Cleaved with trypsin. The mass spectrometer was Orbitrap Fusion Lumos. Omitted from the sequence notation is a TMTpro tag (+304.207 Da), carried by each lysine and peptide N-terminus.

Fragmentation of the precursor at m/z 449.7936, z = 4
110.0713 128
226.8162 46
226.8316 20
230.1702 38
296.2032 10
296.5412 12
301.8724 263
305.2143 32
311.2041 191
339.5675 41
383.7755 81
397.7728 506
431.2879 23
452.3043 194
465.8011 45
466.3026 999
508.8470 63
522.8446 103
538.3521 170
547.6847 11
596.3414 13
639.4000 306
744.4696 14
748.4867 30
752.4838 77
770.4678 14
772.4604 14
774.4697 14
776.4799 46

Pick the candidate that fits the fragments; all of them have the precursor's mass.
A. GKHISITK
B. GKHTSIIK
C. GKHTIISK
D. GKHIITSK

D, i.e. GKHIITSK. b and y ions matched: 5 for A, 3 for B, 4 for C and 7 for D.

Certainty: confident, 98%
Fragment assignments:
466.3026,b3^2+
397.7728,b2^2+
639.4000,y3
311.2041,b3^3+
538.3521,y2
110.0713,imm H
522.8446,b4^2+
752.4838,y4
305.2143,whole tag